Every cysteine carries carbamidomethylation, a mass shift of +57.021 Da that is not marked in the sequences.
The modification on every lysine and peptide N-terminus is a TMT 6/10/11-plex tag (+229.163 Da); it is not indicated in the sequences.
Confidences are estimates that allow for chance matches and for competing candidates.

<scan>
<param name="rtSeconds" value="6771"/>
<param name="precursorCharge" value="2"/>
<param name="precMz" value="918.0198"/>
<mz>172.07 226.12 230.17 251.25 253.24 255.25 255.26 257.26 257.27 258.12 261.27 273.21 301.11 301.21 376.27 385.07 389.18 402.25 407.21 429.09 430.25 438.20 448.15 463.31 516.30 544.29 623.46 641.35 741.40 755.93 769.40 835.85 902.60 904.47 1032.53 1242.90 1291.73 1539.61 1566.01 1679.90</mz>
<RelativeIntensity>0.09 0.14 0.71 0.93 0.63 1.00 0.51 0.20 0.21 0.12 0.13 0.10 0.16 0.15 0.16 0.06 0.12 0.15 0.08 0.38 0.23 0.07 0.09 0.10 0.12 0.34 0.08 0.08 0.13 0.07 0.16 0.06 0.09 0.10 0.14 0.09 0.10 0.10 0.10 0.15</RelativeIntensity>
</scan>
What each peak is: [(376.27, "y1"), (463.31, "y2"), (1291.73, "y9"), (301.21, "b1"), (430.25, "b2"), (544.29, "b3"), (641.35, "b4"), (769.40, "b5"), (273.21, "a1"), (402.25, "a2"), (516.30, "a3"), (741.40, "a5"), (230.17, "whole tag")]
Ranking:
1. AENPQYVVELSK: 99%
Theoretical neutral mass: 1834.0242 Da | Precursor mass error: +0.5 ppm | Matched intensity: 30% | Protein match: Alpha glucosidase 2 (A0A3Q2D1K1) | Organism: Cyprinodon variegatus | Neutral mass: 1834.025 Da

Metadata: The sample was taken from Cyprinodon variegatus. Proteins were subjected to digestion with trypsin. Note that the instrument was LTQ Orbitrap Elite.